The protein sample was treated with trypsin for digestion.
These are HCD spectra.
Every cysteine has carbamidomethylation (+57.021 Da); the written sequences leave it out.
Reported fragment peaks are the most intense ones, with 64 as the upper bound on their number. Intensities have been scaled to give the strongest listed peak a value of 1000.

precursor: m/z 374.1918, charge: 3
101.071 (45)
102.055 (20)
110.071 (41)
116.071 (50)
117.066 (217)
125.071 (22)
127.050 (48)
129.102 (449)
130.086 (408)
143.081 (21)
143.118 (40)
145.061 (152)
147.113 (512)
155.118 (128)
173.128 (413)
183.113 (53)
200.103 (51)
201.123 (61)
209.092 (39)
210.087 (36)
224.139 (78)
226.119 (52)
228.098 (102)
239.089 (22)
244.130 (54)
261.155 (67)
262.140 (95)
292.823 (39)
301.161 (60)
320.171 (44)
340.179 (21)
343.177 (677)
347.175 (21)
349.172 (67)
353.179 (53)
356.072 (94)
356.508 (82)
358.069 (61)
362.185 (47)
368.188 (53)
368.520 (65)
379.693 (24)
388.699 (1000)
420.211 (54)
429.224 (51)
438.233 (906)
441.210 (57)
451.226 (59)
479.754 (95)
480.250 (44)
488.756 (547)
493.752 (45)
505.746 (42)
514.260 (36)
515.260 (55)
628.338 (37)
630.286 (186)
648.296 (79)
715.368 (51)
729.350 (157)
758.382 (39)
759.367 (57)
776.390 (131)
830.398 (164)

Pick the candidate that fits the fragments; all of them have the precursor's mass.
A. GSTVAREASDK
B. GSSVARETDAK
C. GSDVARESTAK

Answer: A, GSTVAREASDK.

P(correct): 99%
Assigned peaks: immonium E (102.055), a2 (117.066), b2-H2O (127.050), y1-H2O (129.102), y1-NH3 (130.086), b2 (145.061), y1 (147.113), internal-TV-CO (173.128), internal-TV-H2O (183.113), internal-TV (201.123), b3-H2O (228.098), y2-H2O (244.130), y2 (262.140), y3 (349.172), y6++ (353.179), precursor-H2O+++ (368.188), precursor-H2O+++ iso1 (368.520), y7-H2O++ (379.693), y7++ (388.699), y4 (420.211), y8-H2O++ (429.224), y8++ (438.233), y9-H2O++ (479.754), y9++ (488.756), y7-H2O (758.382), y7-NH3 (759.367), y7 (776.390)